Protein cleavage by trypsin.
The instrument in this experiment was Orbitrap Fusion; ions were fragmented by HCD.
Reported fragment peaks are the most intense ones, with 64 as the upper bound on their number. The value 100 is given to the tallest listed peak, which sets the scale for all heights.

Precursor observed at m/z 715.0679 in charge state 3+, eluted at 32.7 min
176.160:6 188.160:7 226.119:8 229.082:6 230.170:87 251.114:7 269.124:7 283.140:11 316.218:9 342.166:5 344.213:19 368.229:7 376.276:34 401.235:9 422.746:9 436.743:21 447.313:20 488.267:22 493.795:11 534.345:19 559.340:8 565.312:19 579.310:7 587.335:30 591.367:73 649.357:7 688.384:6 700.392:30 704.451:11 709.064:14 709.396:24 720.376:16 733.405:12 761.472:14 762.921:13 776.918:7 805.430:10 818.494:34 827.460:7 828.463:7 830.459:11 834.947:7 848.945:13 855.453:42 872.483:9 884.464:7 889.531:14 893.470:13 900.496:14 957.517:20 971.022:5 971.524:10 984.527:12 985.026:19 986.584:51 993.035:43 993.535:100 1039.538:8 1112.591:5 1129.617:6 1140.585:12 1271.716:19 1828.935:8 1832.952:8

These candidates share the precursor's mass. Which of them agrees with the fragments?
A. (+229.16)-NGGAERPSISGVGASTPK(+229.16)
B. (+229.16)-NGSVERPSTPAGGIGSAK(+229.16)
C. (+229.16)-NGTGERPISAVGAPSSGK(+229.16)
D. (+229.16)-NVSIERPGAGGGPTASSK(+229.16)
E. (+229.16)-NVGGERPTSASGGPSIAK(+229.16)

B

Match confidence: 99%
Assignments: 230.17 (intact tag), 591.37 (y4), 986.58 (y9), 855.45 (b6-NH3), 376.28 (y1), 818.49 (y7), 587.34 (b4), 709.40 (precursor-NH3(3+)), 488.27 (b3), 436.74 (b6(2+)), 447.31 (y2), 1271.72 (y12), 534.35 (y3), 344.21 (b1), 720.38 (b13(2+)), 709.06 (precursor-H2O(3+)), 889.53 (y8), 900.50 (y17(2+)), 761.47 (y6), 848.95 (b16(2+)), 1140.59 (b9-NH3), 704.45 (y5), 493.80 (y9(2+)), 283.14 (internal PAGG), 805.43 (b15(2+)), 872.48 (b6), 401.24 (b2), 316.22 (a1), 559.34 (a4), 226.12 (internal PAG), 1039.54 (b8-NH3), 776.92 (b14(2+)), 828.46 (y15(2+)), 884.46 (b17(2+)), 579.31 (b9(2+))